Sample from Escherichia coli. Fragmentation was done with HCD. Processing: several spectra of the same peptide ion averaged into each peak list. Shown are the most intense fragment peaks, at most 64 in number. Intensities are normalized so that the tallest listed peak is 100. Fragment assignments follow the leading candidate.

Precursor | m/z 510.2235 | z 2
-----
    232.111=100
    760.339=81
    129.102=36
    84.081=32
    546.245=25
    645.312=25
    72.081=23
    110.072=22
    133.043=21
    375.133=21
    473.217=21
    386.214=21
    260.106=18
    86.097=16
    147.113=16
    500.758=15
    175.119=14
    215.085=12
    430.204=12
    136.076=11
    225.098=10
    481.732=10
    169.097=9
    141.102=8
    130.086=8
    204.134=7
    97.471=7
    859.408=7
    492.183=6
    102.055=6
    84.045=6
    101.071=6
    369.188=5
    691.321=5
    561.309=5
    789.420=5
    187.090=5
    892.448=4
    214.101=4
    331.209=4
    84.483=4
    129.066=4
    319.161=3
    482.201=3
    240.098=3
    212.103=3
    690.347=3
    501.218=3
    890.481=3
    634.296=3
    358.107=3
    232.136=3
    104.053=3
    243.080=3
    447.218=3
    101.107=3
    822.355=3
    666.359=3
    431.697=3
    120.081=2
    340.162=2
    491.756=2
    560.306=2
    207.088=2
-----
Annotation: {"175.119": "y1 +R", "386.214": "y3 +PN", "546.245": "y4 +C(+57.02)", "645.312": "y5 +V", "760.339": "y6 +D", "859.408": "y7 +V", "430.204": "y7(2+)", "260.106": "b2 +C(+57.02)V", "375.133": "b3 +D", "369.188": "y3-NH3", "133.043": "a1", "232.111": "a2", "501.218": "precursor-H2O(2+)", "212.103": "int. PN", "72.081": "V immonium"}
Possible peptides:
- C(+57.02)VDVC(+57.02)PNR, 0.99
PTMs: carbamidomethylation on C1 and carbamidomethylation on C5
Chemical formula: C39H66N14O14S2
Calculated mass: 1018.4324 Da
Explained intensity: 51%
Backbone bonds with an ion: 6 of 7
Protein's organism: Escherichia coli
Order taken from the database: P6-N7